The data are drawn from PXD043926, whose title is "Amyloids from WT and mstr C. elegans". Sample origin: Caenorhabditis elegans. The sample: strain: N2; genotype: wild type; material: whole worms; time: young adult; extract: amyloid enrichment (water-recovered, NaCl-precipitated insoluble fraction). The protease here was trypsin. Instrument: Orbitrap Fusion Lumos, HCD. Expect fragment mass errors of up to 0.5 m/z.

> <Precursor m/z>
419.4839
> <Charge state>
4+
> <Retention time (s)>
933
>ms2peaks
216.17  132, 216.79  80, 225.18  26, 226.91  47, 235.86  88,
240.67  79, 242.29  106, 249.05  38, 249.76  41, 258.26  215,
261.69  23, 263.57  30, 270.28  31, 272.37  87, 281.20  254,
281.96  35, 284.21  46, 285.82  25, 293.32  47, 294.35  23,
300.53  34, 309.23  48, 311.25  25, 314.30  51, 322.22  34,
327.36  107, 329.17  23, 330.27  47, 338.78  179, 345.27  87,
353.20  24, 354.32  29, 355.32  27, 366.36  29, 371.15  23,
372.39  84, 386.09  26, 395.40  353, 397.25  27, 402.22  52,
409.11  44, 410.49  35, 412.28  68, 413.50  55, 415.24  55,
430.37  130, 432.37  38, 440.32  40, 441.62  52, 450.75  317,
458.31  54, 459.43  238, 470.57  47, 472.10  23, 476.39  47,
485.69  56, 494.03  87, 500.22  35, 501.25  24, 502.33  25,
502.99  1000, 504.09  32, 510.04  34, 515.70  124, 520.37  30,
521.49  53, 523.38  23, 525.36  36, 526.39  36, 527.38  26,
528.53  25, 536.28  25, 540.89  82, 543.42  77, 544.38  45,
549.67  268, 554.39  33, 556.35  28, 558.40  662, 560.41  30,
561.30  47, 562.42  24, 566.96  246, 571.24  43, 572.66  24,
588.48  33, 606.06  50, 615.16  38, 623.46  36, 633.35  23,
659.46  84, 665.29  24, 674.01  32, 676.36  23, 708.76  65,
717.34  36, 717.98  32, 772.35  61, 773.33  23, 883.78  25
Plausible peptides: {"LKSTLQSQLDETRR": "very strong"}
Mods: none
Calculated monoisotopic mass: 1673.9060 Da
Precursor mass error: +0.3 ppm
Intensity explained: 38%
Bond coverage: 9 of 13
From protein: Myosin-3 (myo-3, P12844)
Species: Caenorhabditis elegans
Observed mass: 1673.906 Da
Explained peaks: y3 (432.37), y3^2+ (216.79), y4 (561.30), y4^2+ (281.20), y5 (676.36), y5^2+ (338.78), y6^2+ (395.40), y7^2+ (459.43), y8^2+ (502.99), y9^2+ (566.96), b2 (242.29), b4 (430.37), b5^2+ (272.37), y5-NH3 (659.46), y8-H2O^2+ (494.03)